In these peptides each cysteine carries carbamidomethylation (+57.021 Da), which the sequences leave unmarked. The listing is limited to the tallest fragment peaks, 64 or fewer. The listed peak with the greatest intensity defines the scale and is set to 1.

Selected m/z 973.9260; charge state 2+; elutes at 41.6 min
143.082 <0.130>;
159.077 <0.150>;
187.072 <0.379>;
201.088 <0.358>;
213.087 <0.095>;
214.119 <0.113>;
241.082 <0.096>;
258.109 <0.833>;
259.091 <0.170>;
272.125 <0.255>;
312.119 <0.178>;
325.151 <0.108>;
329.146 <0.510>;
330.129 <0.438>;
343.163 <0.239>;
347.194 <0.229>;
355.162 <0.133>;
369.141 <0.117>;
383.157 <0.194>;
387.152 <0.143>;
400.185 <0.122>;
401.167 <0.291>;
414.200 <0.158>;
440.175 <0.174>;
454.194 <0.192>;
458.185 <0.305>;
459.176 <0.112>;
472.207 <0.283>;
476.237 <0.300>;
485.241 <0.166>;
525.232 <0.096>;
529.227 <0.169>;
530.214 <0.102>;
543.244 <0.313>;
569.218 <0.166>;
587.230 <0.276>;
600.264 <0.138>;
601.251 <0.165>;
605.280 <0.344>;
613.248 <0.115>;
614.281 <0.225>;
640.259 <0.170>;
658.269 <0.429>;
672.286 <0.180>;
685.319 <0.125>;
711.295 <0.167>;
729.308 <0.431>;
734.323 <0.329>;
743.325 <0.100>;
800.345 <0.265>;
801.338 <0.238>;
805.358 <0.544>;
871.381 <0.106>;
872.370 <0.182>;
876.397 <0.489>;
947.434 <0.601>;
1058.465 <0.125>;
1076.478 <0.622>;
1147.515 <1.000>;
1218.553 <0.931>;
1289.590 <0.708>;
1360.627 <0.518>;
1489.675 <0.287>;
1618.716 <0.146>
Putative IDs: {"DAAAEEAAAAEAAAEEEAEK": "99%"}
Formula: C78H123N21O37
Theoretical neutral mass: 1945.8389 Da
Precursor error: -0.7 ppm
Protein: Hyaluronan/mRNA-binding protein domain-containing protein (FUG_LOCUS103866, A0A4E9E6Y0)
Position in protein: 156-175
Species: Gibberella zeae
Stretches of unproven order: D1-A2, A18-K20
Assignments: 143.08 internal AA; 159.08 a2; 187.07 b2; 201.09 internal AE; 214.12 internal AAA; 241.08 internal EE-H2O; 258.11 b3; 259.09 internal EE; 272.13 internal AAE; 312.12 internal AEE-H2O; 329.15 b4; 330.13 internal AEE; 343.16 internal AAAE; 347.19 y3; 401.17 internal AAEE; 440.18 b5-H2O; 458.19 b5; 459.18 internal AEEE; 476.24 y4; 569.22 b6-H2O; 587.23 b6; 605.28 y5; 640.26 b7-H2O; 658.27 b7; 711.30 b8-H2O; 729.31 b8; 734.32 y6; 800.35 b9; 805.36 y7; 871.38 b10; 876.40 y8; 947.43 y9; 1058.47 y10-H2O; 1076.48 y10; 1147.52 y11; 1218.55 y12; 1289.59 y13; 1360.63 y14; 1489.68 y15; 1618.72 y16

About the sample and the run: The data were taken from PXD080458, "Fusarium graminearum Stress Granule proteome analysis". The sample originates from Fusarium graminearum. Recorded for this sample: extract: stress granule-enriched fraction. The sample was digested using trypsin. Spectra were acquired on Q Exactive.